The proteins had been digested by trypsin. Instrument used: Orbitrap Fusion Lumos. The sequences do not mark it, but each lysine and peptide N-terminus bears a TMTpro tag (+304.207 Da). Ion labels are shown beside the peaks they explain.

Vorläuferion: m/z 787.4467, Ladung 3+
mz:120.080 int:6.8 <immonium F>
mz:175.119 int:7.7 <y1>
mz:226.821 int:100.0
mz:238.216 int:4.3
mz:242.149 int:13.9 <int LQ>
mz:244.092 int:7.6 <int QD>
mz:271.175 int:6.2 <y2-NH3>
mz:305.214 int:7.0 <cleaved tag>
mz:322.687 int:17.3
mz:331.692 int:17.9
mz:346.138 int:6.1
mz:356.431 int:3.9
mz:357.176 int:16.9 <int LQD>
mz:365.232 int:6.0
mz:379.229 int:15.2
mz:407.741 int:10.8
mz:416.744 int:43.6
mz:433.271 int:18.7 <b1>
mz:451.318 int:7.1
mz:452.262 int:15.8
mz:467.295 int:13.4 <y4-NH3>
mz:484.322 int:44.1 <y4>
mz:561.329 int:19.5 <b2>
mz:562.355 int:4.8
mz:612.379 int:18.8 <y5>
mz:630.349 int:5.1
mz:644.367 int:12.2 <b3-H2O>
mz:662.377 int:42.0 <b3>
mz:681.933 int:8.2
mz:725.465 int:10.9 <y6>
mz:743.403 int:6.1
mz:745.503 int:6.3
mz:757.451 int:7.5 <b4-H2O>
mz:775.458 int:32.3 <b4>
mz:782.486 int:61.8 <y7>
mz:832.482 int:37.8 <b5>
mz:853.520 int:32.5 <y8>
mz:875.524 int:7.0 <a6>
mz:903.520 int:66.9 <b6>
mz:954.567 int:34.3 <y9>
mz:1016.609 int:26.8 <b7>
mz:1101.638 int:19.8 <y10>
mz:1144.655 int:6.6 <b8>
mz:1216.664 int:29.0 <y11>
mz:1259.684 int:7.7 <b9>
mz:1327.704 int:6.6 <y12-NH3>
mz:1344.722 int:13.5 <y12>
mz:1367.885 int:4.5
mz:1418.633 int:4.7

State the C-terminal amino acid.
Arginine (R)

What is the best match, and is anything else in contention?
QQTIGALQDFTAGLQPVLR
P(correct): 0.99

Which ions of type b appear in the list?
b1, b2, b3, b4, b5, b6, b7, b8 and b9.